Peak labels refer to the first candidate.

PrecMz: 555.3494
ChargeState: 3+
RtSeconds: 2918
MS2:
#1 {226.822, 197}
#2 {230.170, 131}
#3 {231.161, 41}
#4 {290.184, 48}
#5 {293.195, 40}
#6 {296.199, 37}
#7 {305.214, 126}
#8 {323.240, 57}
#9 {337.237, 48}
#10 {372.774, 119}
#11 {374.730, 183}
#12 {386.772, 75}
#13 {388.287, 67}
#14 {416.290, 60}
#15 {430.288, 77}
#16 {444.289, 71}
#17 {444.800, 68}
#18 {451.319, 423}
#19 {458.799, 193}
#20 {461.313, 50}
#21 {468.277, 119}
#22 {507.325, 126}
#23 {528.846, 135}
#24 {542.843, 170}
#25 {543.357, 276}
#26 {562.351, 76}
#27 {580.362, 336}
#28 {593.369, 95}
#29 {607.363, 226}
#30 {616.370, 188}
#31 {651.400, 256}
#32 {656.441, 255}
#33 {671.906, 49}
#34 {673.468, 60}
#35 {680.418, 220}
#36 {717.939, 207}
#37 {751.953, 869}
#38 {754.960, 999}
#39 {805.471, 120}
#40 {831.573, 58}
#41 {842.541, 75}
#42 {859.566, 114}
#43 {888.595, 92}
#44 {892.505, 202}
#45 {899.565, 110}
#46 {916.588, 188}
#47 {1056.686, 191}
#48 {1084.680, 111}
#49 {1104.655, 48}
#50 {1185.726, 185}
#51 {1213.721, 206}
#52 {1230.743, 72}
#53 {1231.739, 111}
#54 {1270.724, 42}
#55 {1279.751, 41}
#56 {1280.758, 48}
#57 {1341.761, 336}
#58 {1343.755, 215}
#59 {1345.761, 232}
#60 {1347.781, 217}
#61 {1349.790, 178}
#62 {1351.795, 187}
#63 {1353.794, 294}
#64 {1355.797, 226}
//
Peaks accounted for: 231.161 b1++; 305.214 whole tag; 337.237 b3++; 374.730 y4++; 386.772 b4++; 430.288 b5++; 451.319 y1; 458.799 b6++; 461.313 b1; 507.325 b7++; 542.843 b8++; 543.357 b2-NH3; 562.351 y2-H2O; 580.362 y2; 607.363 b9++; 651.400 y3; 656.441 b3-NH3; 673.468 b3; 805.471 y5; 831.573 a5; 842.541 b5-NH3; 859.566 b5; 888.595 a6; 892.505 y6; 899.565 b6-NH3; 916.588 b6; 1056.686 a8; 1084.680 b8; 1104.655 y8; 1185.726 a9; 1213.721 b9
ID: (tmtpro)-RVLVSGPAEK(tmtpro)
Assignment confidence: confident
Mods: a TMTpro tag on the N-terminus and a TMTpro tag on K10 | Monoisotopic mass: 1663.0278 Da | Precursor error: -0.8 ppm | Matched intensity: 44% | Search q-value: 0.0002 | Protein match: Glyceraldehyde-3-phosphate dehydrogenase (gapdh, Q6MP20) | Residues: 115-124 | Order not fixed by the main ion series: none

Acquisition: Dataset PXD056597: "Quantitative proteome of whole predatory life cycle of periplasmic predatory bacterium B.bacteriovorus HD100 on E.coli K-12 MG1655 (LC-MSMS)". The sample is from Bdellovibrio bacteriovorus HD100. Sample conditions: strain: HD100 and K-12 MG1655; material: cell pellet; genotype: wild type; medium: Ca/HEPES buffer. Digestion of the proteins employed trypsin. The instrument was Orbitrap Fusion Lumos.